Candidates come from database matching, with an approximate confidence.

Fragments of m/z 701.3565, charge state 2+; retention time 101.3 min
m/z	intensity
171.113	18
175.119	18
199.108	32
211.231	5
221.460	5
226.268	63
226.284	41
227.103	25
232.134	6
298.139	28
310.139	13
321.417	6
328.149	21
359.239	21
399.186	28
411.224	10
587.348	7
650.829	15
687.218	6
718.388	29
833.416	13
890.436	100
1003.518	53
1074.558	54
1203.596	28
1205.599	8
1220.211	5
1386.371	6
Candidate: TPEALGDMLDALR
How sure: firm
Mods: none
Elemental formula: C59H100N16O21S
Precursor error: +1.1 ppm
Backbone bonds with an ion: 10 of 12
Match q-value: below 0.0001
Protein match: Mur ligase central domain-containing protein (CHLRE_12g519900v5, A0A2K3D404)
Position in protein: 585-597
Taxon: Chlamydomonas reinhardtii
Fragment assignments: 171.113 a2 | 175.119 y1 | 199.108 b2 | 227.103 internal-PE | 298.139 internal-PEA | 310.139 b3-H2O | 328.149 b3 | 359.239 y3 | 399.186 b4 | 411.224 internal-PEAL | 587.348 y5 | 650.829 y12(2+) | 718.388 y6 | 833.416 y7 | 890.436 y8 | 1003.518 y9 | 1074.558 y10 | 1203.596 y11

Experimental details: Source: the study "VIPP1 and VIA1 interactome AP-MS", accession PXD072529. The study's record names Synechocystis sp. PCC 6803 and Chlamydomonas reinhardtii. Sample conditions: extract: co-immunoprecipitation eluate, in-gel trypsin digest. The digestion used trypsin. Precursors were fragmented using HCD.